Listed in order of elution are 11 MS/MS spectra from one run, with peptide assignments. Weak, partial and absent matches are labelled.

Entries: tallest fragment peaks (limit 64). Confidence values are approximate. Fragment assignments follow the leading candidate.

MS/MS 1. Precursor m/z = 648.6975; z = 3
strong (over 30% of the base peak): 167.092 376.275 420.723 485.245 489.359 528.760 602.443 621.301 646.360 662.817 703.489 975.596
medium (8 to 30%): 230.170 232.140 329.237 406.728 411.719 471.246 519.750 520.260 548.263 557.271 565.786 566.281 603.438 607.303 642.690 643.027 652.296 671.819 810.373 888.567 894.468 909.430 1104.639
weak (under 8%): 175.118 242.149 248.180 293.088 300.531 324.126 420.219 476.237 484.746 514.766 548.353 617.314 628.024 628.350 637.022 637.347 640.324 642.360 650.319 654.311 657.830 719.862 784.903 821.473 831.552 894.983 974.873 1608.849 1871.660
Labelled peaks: 420.723 (b5²⁺); 646.360 (b4); 489.359 (y2); 485.245 (b6²⁺); 376.275 (y1); 528.760 (b7²⁺); 621.301 (b9²⁺); 703.489 (y4); 602.443 (y3); 975.596 (y7); 662.817 (b10-H2O²⁺); 230.170 (cleaved tag); 643.027 (p-NH3³⁺); 557.271 (b8²⁺); 888.567 (y6); 671.819 (b10²⁺); 519.750 (b7-H2O²⁺); 548.263 (b8-H2O²⁺); 1104.639 (y8); 642.690 (p-H2O³⁺); 329.237 (b1); 411.719 (b5-H2O²⁺); 831.552 (y5); 628.350 (b4-H2O); 784.903 (b12²⁺); 476.237 (b6-H2O²⁺)
Candidates:
  (+229.16)-VTTDH(+57.02)ESGQTIIK(+229.16) (confidence 75%)
Observed mass: 1943.071 Da

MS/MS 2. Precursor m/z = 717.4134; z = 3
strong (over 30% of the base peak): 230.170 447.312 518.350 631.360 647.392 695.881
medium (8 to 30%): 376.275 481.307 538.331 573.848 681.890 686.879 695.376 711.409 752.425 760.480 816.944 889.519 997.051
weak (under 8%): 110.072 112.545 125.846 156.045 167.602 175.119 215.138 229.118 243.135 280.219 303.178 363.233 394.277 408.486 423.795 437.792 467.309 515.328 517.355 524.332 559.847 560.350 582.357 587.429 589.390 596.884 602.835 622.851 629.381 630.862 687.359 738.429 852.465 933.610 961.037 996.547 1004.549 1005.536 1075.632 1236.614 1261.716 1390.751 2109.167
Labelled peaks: 631.360 (b8²⁺); 695.881 (b9²⁺); 647.392 (y4); 518.350 (y3); 447.312 (y2); 230.170 (cleaved tag); 376.275 (y1); 816.944 (b11²⁺); 760.480 (y5); 538.331 (b6²⁺); 889.519 (y6); 752.425 (b10²⁺); 573.848 (b7²⁺); 711.409 (p-H2O³⁺); 686.879 (b9-H2O²⁺); 481.307 (b5²⁺); 1004.549 (y7); 1261.716 (b8); 1390.751 (b9); 622.851 (b8-NH3²⁺); 587.429 (b1); 629.381 (y4-H2O); 394.277 (b3²⁺); 215.138 (internal EI-CO); 437.792 (b4²⁺); 852.465 (b12²⁺); 243.135 (internal EI)
Candidates:
  (+229.16)-K(+229.16)ISSSNADEIEAAK(+229.16) (confidence 99%)
Share of listed intensity explained: 80%; Observed mass: 2149.218 Da

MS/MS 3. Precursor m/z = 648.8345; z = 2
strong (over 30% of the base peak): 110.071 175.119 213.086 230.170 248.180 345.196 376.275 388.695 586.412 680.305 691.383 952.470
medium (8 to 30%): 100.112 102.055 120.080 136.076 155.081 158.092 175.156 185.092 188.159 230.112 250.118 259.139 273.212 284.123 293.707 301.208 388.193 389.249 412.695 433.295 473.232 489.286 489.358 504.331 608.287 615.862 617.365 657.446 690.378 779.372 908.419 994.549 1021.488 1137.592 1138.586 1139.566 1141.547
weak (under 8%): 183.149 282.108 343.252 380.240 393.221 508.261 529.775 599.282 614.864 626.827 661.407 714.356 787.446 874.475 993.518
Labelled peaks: 230.170 (cleaved tag); 345.196 (b1); 952.470 (y8); 175.119 (y1); 680.305 (b4); 617.365 (y5); 908.419 (b6); 136.076 (Y immonium); 389.249 (y3); 779.372 (b5); 102.055 (E immonium); 1021.488 (b7); 259.139 (y2-NH3); 158.092 (y1-NH3)
Candidates:
  (+229.16)-N(+0.98)GYDVELTR (confidence 99%)
Share of listed intensity explained: 36%; Observed mass: 1295.654 Da

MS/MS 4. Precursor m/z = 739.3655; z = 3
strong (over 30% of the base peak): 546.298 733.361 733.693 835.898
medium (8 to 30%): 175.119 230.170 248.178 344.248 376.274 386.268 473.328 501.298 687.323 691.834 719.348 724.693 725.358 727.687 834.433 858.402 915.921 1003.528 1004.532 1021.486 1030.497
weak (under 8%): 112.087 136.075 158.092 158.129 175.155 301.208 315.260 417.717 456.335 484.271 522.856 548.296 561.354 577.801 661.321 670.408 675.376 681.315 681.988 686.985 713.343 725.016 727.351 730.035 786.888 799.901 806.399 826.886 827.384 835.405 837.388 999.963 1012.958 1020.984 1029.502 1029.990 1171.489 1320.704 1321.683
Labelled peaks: 733.693 (p-NH3³⁺); 546.298 (y6); 733.361 (p-H2O³⁺); 835.898 (b13²⁺); 230.170 (cleaved tag); 691.834 (y14²⁺); 175.119 (y1); 858.402 (y17²⁺); 1021.486 (b18²⁺); 915.921 (y18²⁺); 501.298 (b2); 834.433 (b5); 386.268 (b1); 827.384 (b13-NH3²⁺); 112.087 (R-NH3 immonium); 158.092 (y1-NH3); 484.271 (b2-NH3); 417.717 (b5²⁺); 826.886 (b13-H2O²⁺)
Candidates:
  (+229.16)-RDFGELSNQGTVDGLGSGR with a sodium ion in place of a proton (+21.982 Da); the site is not settled (confidence 30%)
Observed mass: 2215.075 Da

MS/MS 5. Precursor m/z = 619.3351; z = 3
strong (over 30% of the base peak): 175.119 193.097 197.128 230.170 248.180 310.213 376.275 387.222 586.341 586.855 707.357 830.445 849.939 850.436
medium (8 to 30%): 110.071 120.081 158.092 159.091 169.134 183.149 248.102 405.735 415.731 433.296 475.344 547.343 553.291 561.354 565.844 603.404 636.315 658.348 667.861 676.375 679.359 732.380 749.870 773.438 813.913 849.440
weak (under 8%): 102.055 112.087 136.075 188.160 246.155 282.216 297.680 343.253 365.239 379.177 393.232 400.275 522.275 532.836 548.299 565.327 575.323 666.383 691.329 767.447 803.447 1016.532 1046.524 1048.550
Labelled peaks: no assignments
Candidates: none found
Observed mass: 1854.983 Da

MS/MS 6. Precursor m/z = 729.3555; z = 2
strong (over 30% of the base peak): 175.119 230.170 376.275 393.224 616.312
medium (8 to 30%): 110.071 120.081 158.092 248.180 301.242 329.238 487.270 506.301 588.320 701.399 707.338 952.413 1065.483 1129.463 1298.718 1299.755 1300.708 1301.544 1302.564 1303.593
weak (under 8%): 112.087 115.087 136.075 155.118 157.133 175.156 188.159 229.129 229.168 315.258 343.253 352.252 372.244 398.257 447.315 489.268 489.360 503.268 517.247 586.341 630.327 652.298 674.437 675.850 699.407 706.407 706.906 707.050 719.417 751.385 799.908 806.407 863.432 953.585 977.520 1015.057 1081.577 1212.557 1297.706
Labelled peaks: 230.170 (cleaved tag); 393.224 (y3); 175.119 (y1); 1065.483 (b7); 120.081 (F immonium); 329.238 (b1); 952.413 (y8-NH3); 301.242 (a1); 158.092 (y1-NH3); 1129.463 (y9); 707.338 (b3); 112.087 (R-NH3 immonium); 806.407 (b4); 229.129 (y2-NH3); 652.298 (y6); 489.268 (b2); 1212.557 (b8); 863.432 (b5)
Candidates:
  (+229.16)-VC(+57.02)W(+31.99)VGSDFAR (confidence 90%)
Share of listed intensity explained: 46%; Observed mass: 1456.696 Da

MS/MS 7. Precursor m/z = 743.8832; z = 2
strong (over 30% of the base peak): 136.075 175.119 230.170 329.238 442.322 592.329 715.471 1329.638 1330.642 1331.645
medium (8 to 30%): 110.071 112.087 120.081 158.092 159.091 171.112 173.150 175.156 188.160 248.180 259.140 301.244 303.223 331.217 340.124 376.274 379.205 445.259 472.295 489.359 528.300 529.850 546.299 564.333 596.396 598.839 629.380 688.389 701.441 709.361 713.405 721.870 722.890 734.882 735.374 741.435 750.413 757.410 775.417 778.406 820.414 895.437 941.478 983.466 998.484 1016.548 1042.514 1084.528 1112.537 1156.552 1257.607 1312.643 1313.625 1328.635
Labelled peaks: 230.170 (cleaved tag); 175.119 (y1); 136.075 (Y immonium); 592.329 (b3); 735.374 (p-NH3²⁺); 778.406 (b4); 445.259 (b2); 331.217 (b1); 259.140 (y2-NH3); 1112.537 (b7); 159.091 (W immonium); 895.437 (y7); 1156.552 (y9); 158.092 (y1-NH3); 709.361 (y6); 734.882 (p-H2O²⁺); 998.484 (b6); 564.333 (a3); 941.478 (b5); 1312.643 (b9); 750.413 (a4); 1042.514 (y8); 303.223 (a1); 546.299 (y5); 112.087 (R-NH3 immonium); 120.081 (F immonium)
Candidates:
  (+229.16)-TNFWYGNVTR (confidence 99%)
Share of listed intensity explained: 45%; Observed mass: 1485.752 Da

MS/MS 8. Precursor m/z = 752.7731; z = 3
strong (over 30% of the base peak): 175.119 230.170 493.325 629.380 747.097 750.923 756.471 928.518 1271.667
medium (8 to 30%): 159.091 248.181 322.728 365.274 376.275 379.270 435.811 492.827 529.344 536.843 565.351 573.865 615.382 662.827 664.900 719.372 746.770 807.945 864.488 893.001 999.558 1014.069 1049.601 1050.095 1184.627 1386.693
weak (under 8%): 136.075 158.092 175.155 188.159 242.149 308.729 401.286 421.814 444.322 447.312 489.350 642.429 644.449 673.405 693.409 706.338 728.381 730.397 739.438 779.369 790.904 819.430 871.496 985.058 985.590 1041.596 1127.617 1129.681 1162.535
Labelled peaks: no assignments
Candidates: none found
Observed mass: 2255.297 Da

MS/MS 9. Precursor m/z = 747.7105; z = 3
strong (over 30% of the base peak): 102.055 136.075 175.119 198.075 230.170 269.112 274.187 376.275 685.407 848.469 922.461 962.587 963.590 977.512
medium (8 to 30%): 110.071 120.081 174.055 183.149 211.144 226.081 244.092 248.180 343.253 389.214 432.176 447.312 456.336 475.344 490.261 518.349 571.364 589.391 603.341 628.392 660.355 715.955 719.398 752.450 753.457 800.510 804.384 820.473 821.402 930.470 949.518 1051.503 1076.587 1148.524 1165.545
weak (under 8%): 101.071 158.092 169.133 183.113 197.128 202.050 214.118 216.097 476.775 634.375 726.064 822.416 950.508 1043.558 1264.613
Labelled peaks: 274.187 (y2); 136.075 (Y immonium); 685.407 (b5); 977.512 (b7); 848.469 (b6); 230.170 (cleaved tag); 175.119 (y1); 922.461 (y7); 102.055 (E immonium); 571.364 (b3); 1165.545 (y9); 820.473 (a6); 490.261 (y4); 949.518 (a7); 603.341 (y5); 343.253 (b1); 804.384 (y6-NH3); 1051.503 (y8); 1076.587 (b8); 389.214 (y3); 244.092 (internal NE); 1148.524 (y9-NH3); 456.336 (b2); 226.081 (internal NE-H2O); 214.118 (internal VN); 1264.613 (y10); 216.097 (internal NE-CO); 158.092 (y1-NH3)
Candidates:
  (+229.16)-LLDGGYEVNETW(+31.99)LTDVR (confidence 90%)
Share of listed intensity explained: 57%; Observed mass: 2240.110 Da

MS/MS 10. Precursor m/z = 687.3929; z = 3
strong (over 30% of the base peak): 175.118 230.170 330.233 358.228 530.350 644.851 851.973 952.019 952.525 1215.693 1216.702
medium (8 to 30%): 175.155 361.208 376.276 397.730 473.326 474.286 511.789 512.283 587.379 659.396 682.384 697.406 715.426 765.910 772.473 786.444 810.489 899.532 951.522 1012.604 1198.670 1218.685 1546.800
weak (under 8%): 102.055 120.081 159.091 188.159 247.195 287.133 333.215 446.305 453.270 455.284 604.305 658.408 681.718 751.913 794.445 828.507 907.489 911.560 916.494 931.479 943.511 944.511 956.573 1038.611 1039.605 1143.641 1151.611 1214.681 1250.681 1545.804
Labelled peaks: 851.973 (y13²⁺); 230.170 (cleaved tag); 358.228 (b1); 530.350 (y3); 330.233 (a1); 511.789 (y7²⁺); 376.276 (y1); 697.406 (b4); 473.326 (y2); 682.384 (y10²⁺); 772.473 (y5); 810.489 (b5); 659.396 (y4); 102.055 (E immonium); 455.284 (b2); 1038.611 (b7); 794.445 (y12-H2O²⁺); 681.718 (p-NH3³⁺); 1151.611 (y8); 1250.681 (y9); 453.270 (internal PLEI)
Candidates:
  (+229.16)-QPLEIVELDLEGPK(+229.16) with a sodium ion in place of a proton (+21.982 Da) (unlocalised) (confidence 90%)
Observed mass: 2059.157 Da

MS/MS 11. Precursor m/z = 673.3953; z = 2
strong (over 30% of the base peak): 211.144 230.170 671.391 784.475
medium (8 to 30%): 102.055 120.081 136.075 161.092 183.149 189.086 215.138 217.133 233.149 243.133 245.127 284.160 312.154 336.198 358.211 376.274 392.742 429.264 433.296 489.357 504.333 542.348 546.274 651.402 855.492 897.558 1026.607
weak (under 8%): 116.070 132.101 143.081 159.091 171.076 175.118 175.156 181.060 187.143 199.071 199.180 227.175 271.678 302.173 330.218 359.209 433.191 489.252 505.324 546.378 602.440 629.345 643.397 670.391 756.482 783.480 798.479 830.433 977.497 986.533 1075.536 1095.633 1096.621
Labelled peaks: 671.391 (b4); 784.475 (b5); 230.170 (cleaved tag); 897.558 (b6); 542.348 (b3); 233.149 (y2); 102.055 (E immonium); 429.264 (b2); 1026.607 (b7); 215.138 (y2-H2O); 756.482 (a5); 132.101 (y1); 643.397 (a4); 302.173 (y3-H2O)
Candidates:
  (+229.16)-QAIEILESTL (confidence 90%)
Share of listed intensity explained: 44%; Observed mass: 1344.776 Da

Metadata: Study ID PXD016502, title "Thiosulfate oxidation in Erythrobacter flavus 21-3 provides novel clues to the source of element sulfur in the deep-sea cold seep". Taxonomy: Qipengyuania flava. Experimental condition: strain: 21-3; genome: CP032228; material: cells; genotype: wild type; medium: 2216E marine broth in artificial seawater. Protein cleavage by trypsin. Instrument: Q Exactive Plus (fragmentation by HCD).